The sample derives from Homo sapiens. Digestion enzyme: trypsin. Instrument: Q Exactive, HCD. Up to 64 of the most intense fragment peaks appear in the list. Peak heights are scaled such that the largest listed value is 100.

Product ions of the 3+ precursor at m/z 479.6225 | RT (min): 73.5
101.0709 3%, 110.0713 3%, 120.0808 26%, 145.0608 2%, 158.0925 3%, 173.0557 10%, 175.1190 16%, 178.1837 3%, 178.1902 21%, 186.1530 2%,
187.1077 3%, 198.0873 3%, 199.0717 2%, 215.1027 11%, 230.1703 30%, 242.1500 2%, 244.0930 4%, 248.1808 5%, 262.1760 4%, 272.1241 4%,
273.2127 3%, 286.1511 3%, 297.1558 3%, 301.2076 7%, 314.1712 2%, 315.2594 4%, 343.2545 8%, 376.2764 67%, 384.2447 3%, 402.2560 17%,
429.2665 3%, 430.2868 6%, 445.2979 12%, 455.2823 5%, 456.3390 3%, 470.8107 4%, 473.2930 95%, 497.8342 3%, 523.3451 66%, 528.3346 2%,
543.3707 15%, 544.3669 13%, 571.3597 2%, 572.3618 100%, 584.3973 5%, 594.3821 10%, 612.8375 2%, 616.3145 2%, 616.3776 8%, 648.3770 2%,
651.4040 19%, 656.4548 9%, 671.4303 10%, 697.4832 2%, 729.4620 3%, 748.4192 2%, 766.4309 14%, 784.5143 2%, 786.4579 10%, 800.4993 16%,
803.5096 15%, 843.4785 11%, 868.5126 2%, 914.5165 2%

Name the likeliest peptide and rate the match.
(+229.16)-ATAVVDGAFK(+229.16) (confidence 0.99)

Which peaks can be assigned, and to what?
376.2764 y1, 523.3451 y2, 262.1760 y2²⁺, 594.3821 y3, 651.4040 y4, 766.4309 y5, 301.2076 b1, 402.2560 b2, 473.2930 b3, 572.3618 b4, 671.4303 b5, 786.4579 b6, 843.4785 b7, 914.5165 b8, 748.4192 y5-H2O, 384.2447 b2-H2O, 455.2823 b3-H2O, 273.2127 a1, 445.2979 a3, 544.3669 a4, 145.0608 DG-CO internal, 173.0557 DG internal, 187.1077 VD-CO internal, 215.1027 VD internal, 244.0930 DGA internal, 272.1241 VDG internal, 314.1712 VVD internal, 120.0808 immonium F, 230.1703 tag ion

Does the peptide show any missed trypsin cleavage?
No missed cleavages.

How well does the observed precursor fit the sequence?
The computed m/z is 479.6220; the error is therefore +1.1 ppm.

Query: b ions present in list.
b1, b2, b3, b4, b5, b6, b7 and b8.